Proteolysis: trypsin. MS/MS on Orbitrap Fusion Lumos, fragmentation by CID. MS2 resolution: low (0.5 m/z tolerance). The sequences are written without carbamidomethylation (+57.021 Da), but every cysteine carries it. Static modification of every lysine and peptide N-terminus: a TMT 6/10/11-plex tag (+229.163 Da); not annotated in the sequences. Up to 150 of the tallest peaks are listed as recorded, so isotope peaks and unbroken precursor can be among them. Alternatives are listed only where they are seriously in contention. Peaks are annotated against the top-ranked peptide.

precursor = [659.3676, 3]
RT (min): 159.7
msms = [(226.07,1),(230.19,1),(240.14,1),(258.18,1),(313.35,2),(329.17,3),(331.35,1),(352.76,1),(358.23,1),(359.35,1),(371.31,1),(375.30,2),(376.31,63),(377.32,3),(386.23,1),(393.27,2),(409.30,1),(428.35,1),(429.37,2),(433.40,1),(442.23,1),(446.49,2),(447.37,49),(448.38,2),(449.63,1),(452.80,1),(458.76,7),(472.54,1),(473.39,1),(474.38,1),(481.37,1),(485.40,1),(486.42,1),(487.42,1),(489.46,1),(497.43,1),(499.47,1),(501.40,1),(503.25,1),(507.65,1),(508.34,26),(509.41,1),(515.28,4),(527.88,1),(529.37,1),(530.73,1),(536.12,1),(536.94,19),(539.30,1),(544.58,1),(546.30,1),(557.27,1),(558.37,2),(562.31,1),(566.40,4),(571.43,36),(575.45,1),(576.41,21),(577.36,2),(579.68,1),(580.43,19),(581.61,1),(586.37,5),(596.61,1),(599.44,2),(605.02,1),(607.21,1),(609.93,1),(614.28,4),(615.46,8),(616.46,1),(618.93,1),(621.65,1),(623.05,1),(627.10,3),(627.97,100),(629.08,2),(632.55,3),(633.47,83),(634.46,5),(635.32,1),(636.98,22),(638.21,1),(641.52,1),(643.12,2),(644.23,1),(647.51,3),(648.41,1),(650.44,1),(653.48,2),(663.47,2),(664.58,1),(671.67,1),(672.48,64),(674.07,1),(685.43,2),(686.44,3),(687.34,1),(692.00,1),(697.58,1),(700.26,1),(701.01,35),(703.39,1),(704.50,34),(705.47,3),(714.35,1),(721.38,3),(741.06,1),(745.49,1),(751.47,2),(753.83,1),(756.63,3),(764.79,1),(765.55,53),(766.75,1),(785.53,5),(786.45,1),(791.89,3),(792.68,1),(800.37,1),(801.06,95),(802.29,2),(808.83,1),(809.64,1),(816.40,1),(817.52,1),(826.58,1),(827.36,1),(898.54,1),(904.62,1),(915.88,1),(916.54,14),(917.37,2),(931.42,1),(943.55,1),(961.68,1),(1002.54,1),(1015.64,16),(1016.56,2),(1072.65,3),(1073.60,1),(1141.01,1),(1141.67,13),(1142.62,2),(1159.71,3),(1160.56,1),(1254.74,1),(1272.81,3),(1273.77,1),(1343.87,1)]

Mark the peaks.
m/z 376.31: y1
m/z 377.32: y1 M+1
m/z 447.37: y2
m/z 448.38: y2 M+1
m/z 508.34: b7^2+
m/z 536.94: b8^2+
m/z 571.43: a3
m/z 576.41: y3
m/z 577.36: y3 M+1
m/z 580.43: b9^2+
m/z 615.46: y4-H2O
m/z 616.46: y4-H2O M+1
m/z 627.97: b10-H2O^2+
m/z 633.47: y4
m/z 634.46: y4 M+1
m/z 636.98: b10^2+
m/z 653.48: parent-H2O^3+
m/z 672.48: b11^2+
m/z 701.01: b12^2+
m/z 704.50: y5
m/z 705.47: y5 M+1
m/z 756.63: b13-H2O^2+
m/z 765.55: b13^2+
m/z 785.53: b5
m/z 786.45: b5 M+1
m/z 791.89: b14-H2O^2+
m/z 801.06: b14^2+
m/z 916.54: b6
m/z 917.37: b6 M+1
m/z 1015.64: b7
m/z 1016.56: b7 M+1
m/z 1072.65: b8
m/z 1073.60: b8 M+1
m/z 1141.67: b9-H2O
m/z 1142.62: b9-H2O M+1
m/z 1159.71: b9
m/z 1160.56: b9 M+1
m/z 1272.81: b10
m/z 1273.77: b10 M+1

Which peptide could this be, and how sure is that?
QQIDAMVGSLAGEAK, near certain, 99%

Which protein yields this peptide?
Transcription initiation factor TFIID subunit 5 (TAF5, Q15542), residues 350 to 364.

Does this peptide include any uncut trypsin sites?
There are none.

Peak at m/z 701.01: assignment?
What appears at m/z 701.01 is b12^2+, namely the first 12 residues (QQIDAMVGSLAG), charge 2+.

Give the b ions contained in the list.
b5, b6, b7, b8, b9, b10, b11, b12, b13 and b14.